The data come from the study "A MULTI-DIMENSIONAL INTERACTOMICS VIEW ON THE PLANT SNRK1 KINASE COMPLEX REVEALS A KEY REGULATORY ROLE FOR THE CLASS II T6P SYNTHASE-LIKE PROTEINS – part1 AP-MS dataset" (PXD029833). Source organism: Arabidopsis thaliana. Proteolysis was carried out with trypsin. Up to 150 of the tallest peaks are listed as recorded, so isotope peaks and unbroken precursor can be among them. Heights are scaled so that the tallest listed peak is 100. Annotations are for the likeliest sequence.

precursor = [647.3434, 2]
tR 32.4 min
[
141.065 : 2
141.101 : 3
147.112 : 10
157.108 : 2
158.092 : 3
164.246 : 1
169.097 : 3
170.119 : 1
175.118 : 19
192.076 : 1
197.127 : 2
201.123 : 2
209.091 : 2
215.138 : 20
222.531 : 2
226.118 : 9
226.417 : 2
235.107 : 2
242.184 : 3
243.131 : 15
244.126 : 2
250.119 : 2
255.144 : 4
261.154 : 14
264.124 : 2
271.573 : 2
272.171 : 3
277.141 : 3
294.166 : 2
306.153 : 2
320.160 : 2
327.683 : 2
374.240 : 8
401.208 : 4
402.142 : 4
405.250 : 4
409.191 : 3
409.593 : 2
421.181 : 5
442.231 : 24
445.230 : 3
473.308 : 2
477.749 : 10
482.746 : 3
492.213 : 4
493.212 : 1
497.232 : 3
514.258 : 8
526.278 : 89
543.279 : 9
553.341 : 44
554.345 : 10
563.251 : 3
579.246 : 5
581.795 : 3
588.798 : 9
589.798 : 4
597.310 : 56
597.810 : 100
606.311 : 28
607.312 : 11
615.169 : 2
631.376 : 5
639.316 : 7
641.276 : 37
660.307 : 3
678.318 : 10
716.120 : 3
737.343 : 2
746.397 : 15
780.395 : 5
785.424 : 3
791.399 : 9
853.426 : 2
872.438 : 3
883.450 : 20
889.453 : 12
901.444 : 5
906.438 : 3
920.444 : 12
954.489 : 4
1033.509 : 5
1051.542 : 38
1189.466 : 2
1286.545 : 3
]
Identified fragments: 147.11 is y1 +K; 261.15 is y2 +N; 374.24 is y3 +L; 473.31 is y4 +V; 631.38 is y6 +AS; 746.40 is y7 +D; 883.45 is y8 +H; 442.23 is y8++; 954.49 is y9 +A; 477.75 is y9++; 1051.54 is y10 +P; 526.28 is y10++; 243.13 is b2 +LE; 920.44 is b9; 1033.51 is b10 +L; 244.13 is y2-NH3; 581.80 is y11-H2O++; 215.14 is a2; 306.15 is internal-PAH; 421.18 is internal-PAHD; 492.21 is internal-PAHDA; 579.25 is internal-PAHDAS; 493.21 is internal-PAHDA isotope
ID: LEPAHDASVLNK, 99%
Calculated mass: 1292.6725 Da
Precursor mass error: -0.2 ppm
Bond coverage: 9 of 11
Residues the ladder does not order: L1-E2, A7-S8